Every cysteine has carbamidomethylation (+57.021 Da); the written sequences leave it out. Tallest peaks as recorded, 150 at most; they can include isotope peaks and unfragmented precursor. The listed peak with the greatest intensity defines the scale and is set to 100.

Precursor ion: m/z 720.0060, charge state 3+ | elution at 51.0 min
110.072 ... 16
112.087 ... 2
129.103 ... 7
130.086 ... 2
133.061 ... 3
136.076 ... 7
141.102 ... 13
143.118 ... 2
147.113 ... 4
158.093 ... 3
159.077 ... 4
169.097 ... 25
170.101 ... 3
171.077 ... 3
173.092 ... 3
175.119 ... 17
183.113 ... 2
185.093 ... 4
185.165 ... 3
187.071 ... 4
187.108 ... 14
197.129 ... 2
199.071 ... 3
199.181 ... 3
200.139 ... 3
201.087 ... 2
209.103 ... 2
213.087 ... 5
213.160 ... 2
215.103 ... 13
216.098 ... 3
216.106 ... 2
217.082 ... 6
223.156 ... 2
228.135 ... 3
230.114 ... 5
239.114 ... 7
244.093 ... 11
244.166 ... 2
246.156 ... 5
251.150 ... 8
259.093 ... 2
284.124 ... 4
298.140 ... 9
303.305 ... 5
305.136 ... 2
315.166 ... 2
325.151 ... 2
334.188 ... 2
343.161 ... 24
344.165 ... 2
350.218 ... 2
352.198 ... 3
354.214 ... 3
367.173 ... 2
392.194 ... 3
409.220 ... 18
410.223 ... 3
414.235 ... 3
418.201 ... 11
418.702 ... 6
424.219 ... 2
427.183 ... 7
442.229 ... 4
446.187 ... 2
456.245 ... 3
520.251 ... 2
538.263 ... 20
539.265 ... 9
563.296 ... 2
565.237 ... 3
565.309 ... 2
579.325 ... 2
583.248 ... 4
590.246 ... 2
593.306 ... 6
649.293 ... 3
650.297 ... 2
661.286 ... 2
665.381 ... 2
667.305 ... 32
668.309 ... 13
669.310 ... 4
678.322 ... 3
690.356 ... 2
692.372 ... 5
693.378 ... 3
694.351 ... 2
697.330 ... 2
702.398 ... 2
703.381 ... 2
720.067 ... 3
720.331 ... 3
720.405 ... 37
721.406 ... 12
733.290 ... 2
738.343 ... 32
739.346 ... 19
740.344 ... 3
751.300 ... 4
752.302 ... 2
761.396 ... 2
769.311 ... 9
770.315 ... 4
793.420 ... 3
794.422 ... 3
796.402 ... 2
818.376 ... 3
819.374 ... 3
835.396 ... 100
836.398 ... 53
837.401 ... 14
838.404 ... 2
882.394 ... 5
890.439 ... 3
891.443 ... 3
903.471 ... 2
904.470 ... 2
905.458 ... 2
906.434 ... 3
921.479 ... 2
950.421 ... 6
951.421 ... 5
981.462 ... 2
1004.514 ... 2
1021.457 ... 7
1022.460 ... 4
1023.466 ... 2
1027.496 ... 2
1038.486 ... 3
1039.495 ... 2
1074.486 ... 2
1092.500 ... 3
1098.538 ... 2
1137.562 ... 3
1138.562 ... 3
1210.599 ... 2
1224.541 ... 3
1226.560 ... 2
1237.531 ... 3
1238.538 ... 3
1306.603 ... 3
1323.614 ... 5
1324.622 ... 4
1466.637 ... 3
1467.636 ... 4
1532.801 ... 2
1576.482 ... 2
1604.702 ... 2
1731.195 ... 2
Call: VDQVLHTQTDADPAEEYAR (0.99)
Elemental formula: C91H140N26O35; Precursor mass error: -0.6 ppm; Matched intensity: 76%; Bonds covered: 15 of 18; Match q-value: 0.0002; Taxon: Mus musculus; Observed mass: 2156.996 Da; Residues whose order the peaks leave open: V1-D2, L5-H6, T9-D10
Peaks accounted for: 110.072 = immonium H; 112.087 = immonium R-NH3; 136.076 = immonium Y; 141.102 = internal PA-CO; 158.093 = y1-NH3; 159.077 = internal DA-CO; 169.097 = internal PA; 170.101 = internal PA 13C; 173.092 = internal AE-CO; 175.119 = y1; 185.093 = internal DP-CO; 185.165 = internal VL-CO; 187.071 = internal DA; 187.108 = a2; 199.071 = internal TD-H2O; 200.139 = internal QV-CO; 201.087 = internal AE; 213.087 = internal DP; 213.160 = internal VL; 215.103 = b2; 216.098 = internal DQ-CO; 216.106 = b2 13C; 217.082 = internal TD; 223.156 = internal LH-CO; 228.135 = internal QV; 230.114 = internal TQ; 239.114 = internal HT; 244.093 = internal DQ; 246.156 = y2; 251.150 = internal LH; 259.093 = internal EE; 284.124 = internal ADP; 298.140 = internal PAE; 315.166 = a3; 325.151 = b3-H2O; 334.188 = internal LHT-H2O; 343.161 = b3; 344.165 = b3 13C; 350.218 = internal VLH; 352.198 = internal LHT; 367.173 = internal HTQ; 392.194 = y3-NH3; 409.220 = y3; 410.223 = y3 13C; 414.235 = a4; 418.201 = y7^2; 418.702 = y7^2 13C; 424.219 = b4-H2O; 427.183 = internal PAEE; 442.229 = b4; 446.187 = internal TQTD; 456.245 = internal DQVL; 520.251 = y4-H2O; 538.263 = y4; 539.265 = y4 13C; 590.246 = internal PAEEY; 649.293 = y5-H2O; 650.297 = y5-H2O 13C; 661.286 = internal PAEEYA; 667.305 = y5; 668.309 = y5 13C; 669.310 = y5 13C2; 692.372 = b6; 693.378 = b6 13C; 738.343 = y6; 739.346 = y6 13C; 740.344 = y6 13C2; 793.420 = b7; 794.422 = b7 13C; 835.396 = y7; 836.398 = y7 13C; 837.401 = y7 13C2; 838.404 = y7 13C3; 903.471 = b8-H2O; 904.470 = b8-H2O 13C; 921.479 = b8; 950.421 = y8; 951.421 = y8 13C; 1004.514 = b9-H2O; 1021.457 = y9; 1022.460 = y9 13C; 1023.466 = y9 13C2; 1137.562 = b10; 1138.562 = b10 13C; 1237.531 = y11; 1238.538 = y11 13C; 1323.614 = b12; 1324.622 = b12 13C; 1466.637 = y13; 1467.636 = y13 13C

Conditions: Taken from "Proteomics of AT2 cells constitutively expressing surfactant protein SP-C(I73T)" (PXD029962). Species sampled: Mus musculus. The sample: strain: C57BL/6J; material: isolated lung alveolar type 2 cells; genotype: Sftpc I73T knock-in (I73T/CreERT). The enzyme used for digestion was trypsin. Instrument used: Q Exactive HF. Fragmentation used: HCD.